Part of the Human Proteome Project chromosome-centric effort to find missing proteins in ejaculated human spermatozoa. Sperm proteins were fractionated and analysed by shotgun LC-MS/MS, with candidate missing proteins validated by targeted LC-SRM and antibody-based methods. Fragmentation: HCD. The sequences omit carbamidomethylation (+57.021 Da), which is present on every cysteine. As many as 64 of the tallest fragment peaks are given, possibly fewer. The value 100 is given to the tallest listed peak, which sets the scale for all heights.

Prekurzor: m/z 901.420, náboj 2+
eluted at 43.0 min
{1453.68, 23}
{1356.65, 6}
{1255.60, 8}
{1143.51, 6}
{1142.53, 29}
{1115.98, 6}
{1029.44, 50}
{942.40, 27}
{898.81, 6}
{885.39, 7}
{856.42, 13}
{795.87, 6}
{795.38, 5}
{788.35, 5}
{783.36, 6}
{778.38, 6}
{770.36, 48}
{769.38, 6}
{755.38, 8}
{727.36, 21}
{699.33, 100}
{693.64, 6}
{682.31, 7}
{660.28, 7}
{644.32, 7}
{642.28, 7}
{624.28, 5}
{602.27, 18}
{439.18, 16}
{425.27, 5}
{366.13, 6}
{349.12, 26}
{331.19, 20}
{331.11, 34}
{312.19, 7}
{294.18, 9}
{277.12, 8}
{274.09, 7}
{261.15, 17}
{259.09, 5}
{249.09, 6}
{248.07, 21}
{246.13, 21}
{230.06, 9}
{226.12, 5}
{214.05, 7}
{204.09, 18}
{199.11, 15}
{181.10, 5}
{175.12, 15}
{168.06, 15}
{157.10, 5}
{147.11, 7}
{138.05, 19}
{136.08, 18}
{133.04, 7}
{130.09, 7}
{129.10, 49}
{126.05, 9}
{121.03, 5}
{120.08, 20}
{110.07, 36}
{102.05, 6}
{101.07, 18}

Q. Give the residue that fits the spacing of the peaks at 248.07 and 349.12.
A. The two peaks differ by 101.05; this matches threonine (T), residue mass 101.05.

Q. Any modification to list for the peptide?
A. No modification to report.

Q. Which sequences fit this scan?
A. CSTPTLLSGDAPPEDNK, firm

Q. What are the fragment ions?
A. 147.11 [y1], 261.15 [y2], 602.27 [y5], 699.33 [y6], 770.36 [y7], 885.39 [y8], 942.40 [y9], 1029.44 [y10], 1142.53 [y11], 1255.60 [y12], 1356.65 [y13], 1453.68 [y14], 727.36 [y14^2+], 248.07 [b2], 349.12 [b3], 129.10 [y1-18], 130.09 [y1-17], 682.31 [y6-17], 769.38 [y15-17^2+], 230.06 [b2-18], 331.11 [b3-18], 642.28 [b6-18], 755.38 [b7-18], 133.04 [a1], 181.10 [TP-18 internal], 199.11 [TP internal], 294.18 [PTL-18 internal], 312.19 [PTL internal], 425.27 [PTLL internal], 439.18 [PPED internal], 102.05 [imm(E)]

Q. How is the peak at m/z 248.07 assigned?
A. It is b2 at m/z 248.07: the first 2 residues (CS), charge 1+.

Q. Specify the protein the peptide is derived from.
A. Golgi-associated RAB2 interactor protein 3 (GARIN3, Q8TC56), residues 183 to 199.